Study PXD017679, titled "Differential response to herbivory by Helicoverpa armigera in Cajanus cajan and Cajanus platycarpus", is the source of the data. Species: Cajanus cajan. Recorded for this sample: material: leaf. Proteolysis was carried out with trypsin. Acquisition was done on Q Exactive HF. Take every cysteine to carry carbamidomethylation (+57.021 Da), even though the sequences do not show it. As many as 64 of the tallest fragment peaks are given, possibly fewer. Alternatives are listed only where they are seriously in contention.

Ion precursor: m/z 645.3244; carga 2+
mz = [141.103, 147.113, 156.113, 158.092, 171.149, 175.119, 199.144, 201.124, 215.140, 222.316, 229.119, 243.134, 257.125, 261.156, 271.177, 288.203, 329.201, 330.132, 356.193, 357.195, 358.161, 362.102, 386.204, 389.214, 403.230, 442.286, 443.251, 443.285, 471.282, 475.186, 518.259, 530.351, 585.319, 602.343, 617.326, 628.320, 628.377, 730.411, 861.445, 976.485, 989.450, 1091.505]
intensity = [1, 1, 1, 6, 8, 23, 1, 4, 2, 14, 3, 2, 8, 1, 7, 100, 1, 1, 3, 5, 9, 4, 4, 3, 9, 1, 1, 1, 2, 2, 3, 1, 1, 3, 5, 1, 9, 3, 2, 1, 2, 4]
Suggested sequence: VVDDMLVEQGGK (probable)
Chemical formula: C54H92N14O20S; Calculated mass: 1288.6333 Da; Bond coverage: 9 of 11
Peak identities:
- y1, 147.113
- a2, 171.149
- b2, 199.144
- y3, 261.156
- y7-NH3++, 357.195
- y4, 389.214
- y5, 518.259
- y6, 617.326
- y7, 730.411
- y8, 861.445
- y9, 976.485
- y10, 1091.505